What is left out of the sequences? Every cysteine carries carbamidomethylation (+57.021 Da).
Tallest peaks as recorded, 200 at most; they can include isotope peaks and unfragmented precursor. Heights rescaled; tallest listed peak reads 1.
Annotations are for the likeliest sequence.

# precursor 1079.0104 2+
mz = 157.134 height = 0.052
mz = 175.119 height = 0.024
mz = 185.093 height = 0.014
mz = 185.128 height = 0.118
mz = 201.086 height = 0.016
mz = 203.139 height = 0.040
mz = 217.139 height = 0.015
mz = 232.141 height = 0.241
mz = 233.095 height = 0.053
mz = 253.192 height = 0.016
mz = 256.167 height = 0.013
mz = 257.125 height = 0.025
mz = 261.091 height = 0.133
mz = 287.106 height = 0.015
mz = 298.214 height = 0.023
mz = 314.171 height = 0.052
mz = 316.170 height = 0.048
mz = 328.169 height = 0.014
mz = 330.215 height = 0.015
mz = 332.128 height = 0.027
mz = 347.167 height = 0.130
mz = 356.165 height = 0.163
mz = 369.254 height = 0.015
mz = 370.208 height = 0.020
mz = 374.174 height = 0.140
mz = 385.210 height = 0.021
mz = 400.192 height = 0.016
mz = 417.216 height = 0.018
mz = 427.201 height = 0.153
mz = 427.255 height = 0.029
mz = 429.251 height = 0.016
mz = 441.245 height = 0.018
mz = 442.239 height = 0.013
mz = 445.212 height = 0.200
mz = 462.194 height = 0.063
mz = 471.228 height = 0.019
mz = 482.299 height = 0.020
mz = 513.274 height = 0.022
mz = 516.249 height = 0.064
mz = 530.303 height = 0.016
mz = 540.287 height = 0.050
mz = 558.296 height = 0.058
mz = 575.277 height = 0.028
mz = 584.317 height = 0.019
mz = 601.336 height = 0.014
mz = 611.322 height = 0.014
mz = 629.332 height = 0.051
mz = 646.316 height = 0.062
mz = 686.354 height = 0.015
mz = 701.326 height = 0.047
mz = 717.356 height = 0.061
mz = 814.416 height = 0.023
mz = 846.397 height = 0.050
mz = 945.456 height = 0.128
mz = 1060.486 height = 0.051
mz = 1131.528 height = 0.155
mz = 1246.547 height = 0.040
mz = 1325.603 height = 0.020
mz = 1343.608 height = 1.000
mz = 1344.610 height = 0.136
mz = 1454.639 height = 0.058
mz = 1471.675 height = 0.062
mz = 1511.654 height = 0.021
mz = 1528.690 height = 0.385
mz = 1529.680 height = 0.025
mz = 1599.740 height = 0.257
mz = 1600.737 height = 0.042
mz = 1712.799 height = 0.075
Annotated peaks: 175.119 y1, 232.141 y2, 347.167 y3, 462.194 y4, 575.277 y5, 646.316 y6, 717.356 y7, 846.397 y8, 945.456 y9, 1060.486 y10, 1131.528 y11, 1246.547 y12, 1343.608 y13, 1471.675 y14, 1528.690 y15, 1712.799 y17, 261.091 b2, 374.174 b3, 445.212 b4, 558.296 b5, 629.332 b6, 686.354 b7, 814.416 b8, 1325.603 y13-H2O, 1454.639 y14-NH3, 1511.654 y15-NH3, 356.165 b3-H2O, 427.201 b4-H2O, 540.287 b5-H2O, 611.322 b6-H2O, 233.095 a2, 417.216 a4, 530.303 a5, 601.336 a6, 157.134 LA-CO internal, 185.128 LA internal, 201.086 EA internal, 256.167 ALA internal, 257.125 AGQ internal, 298.214 LAL internal, 316.170 MLA internal, 370.208 LAGQ internal, 385.210 EAAL internal, 429.251 MLAL internal, 1344.610 y13 iso1
Call: EMLALAGQPDADVEAALDDGR
Probability correct: 99%
Modifications: none; Formula: C89H145N25O35S; Calculated mass: 2156.0056 Da; Error: +0.3 ppm; Bond coverage: 19 of 20; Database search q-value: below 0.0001; Order not fixed by the main ion series: E1-M2

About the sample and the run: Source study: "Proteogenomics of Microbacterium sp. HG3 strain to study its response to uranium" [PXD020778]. Origin (species): Microbacterium sp. Recorded for this sample: strain: HG3. Digestion protease: trypsin. Acquisition was done on Q Exactive HF.